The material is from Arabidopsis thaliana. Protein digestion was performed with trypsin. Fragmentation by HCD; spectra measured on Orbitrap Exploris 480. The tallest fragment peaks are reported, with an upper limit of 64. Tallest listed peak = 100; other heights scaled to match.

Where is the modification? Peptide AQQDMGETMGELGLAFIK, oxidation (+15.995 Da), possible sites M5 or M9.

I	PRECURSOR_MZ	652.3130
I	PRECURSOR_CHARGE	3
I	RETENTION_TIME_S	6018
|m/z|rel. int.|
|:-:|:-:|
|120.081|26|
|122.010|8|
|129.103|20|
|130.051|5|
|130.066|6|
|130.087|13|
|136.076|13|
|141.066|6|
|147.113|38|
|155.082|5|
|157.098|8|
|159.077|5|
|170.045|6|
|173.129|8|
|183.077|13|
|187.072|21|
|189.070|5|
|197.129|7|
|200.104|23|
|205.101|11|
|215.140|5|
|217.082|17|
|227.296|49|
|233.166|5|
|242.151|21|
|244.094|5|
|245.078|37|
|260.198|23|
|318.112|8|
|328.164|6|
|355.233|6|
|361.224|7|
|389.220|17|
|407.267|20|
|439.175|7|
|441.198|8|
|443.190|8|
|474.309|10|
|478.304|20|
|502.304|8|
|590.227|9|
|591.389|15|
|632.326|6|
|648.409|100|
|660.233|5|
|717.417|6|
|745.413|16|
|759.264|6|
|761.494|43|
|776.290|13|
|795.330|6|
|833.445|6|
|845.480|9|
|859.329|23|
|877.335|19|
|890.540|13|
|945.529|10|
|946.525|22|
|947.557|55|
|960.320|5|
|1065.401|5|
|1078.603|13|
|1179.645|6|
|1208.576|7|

M5 accounts for b7 at 776.290, b8 at 877.335 and y10 at 1078.603, which M9 cannot do. It sits on M5: AQQDM[+15.9949]GETMGELGLAFIK.

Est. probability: 99%
Fragment ions:
F immonium: 120.08
y1-H2O: 129.10
y1-NH3: 130.09
y1: 147.11
int(GE-CO): 159.08
b2-NH3: 183.08
int(GE): 187.07
int(MG): 189.07
b2: 200.10
int(GLA): 242.15
int(QD): 244.09
y2: 260.20
int(MGE): 318.11
b3: 328.16
int(LGLA): 355.23
int(GLAF): 389.22
y3: 407.27
b4: 443.19
y4: 478.30
b5: 590.23
y5: 591.39
y6: 648.41
b7-NH3: 759.26
y7: 761.49
b7: 776.29
b8-H2O: 859.33
b8: 877.34
y8: 890.54
y9: 947.56
b10: 1065.40
y10: 1078.60
y11: 1179.65